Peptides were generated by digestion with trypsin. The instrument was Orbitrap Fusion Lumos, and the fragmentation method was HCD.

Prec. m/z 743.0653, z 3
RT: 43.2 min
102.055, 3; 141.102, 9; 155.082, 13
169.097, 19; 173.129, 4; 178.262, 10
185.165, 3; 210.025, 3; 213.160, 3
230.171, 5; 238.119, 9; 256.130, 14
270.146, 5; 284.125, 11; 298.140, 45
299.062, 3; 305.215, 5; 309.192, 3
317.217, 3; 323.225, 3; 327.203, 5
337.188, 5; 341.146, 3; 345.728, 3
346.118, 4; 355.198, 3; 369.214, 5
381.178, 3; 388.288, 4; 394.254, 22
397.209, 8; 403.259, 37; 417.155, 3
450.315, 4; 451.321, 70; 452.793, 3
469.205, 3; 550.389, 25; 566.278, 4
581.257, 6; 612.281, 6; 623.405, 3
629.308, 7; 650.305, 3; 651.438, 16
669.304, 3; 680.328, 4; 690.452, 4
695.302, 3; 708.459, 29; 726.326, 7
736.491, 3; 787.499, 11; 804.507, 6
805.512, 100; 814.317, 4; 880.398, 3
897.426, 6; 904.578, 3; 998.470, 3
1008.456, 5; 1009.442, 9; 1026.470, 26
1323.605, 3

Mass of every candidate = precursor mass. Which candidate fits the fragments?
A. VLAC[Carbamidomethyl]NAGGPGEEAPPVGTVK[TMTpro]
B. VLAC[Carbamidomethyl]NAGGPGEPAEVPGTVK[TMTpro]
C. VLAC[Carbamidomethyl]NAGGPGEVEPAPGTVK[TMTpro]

The answer is B. Matched b and y ions by option: 11 for A, 13 for B and 10 for C.

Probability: 99%
What each peak is: 102.055 is immonium E; 141.102 is PA-CO internal; 155.082 is GP internal; 169.097 is PA internal; 185.165 is a_2; 213.160 is b_2; 238.119 is PGT-H2O internal; 256.130 is PGT internal; 284.125 is PGE internal; 298.140 is EPA internal; 305.215 is whole tag; 317.217 is y_3-H2O^2; 341.146 is GPGE internal; 345.728 is y_4-H2O^2; 346.118 is AC[Carbamidomethyl]N internal; 355.198 is VPGT internal; 381.178 is PGEP internal; 394.254 is y_5-H2O^2; 397.209 is PAEV internal; 403.259 is y_5^2; 417.155 is AC[Carbamidomethyl]NA internal; 451.321 is y_1; 452.793 is y_6^2; 550.389 is y_2; 581.257 is PGEPAE internal; 612.281 is b_6-NH3; 629.308 is b_6; 651.438 is y_3; 669.304 is b_7-NH3; 690.452 is y_4-H2O; 708.459 is y_4; 726.326 is b_8-NH3; 787.499 is y_5-H2O; 805.512 is y_5; 880.398 is b_10-NH3; 897.426 is b_10; 904.578 is y_6; 998.470 is a_11; 1008.456 is b_11-H2O; 1009.442 is b_11-NH3; 1026.470 is b_11; 1323.605 is b_14